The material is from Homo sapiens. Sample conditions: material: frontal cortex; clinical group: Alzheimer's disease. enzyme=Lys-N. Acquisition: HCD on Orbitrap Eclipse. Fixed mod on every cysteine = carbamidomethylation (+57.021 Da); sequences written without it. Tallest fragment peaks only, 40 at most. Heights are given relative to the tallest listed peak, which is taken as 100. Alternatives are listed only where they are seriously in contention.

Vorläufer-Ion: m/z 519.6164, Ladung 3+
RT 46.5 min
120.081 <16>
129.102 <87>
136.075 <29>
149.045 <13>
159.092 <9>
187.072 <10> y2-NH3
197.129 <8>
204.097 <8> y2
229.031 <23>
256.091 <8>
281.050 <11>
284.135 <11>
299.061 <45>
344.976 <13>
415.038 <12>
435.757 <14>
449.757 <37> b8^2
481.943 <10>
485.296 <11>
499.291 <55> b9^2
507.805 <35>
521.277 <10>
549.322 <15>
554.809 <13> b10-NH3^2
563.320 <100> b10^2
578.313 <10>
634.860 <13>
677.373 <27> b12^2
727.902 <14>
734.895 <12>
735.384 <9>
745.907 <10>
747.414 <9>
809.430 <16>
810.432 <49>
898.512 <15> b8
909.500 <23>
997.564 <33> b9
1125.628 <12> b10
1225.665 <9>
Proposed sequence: KSENARLVVQIDNA 90%
Theoretical neutral mass: 1555.8318 Da; Precursor mass error: -2.9 ppm; Cleavages seen: 4 of 13; Measured neutral mass: 1555.827 Da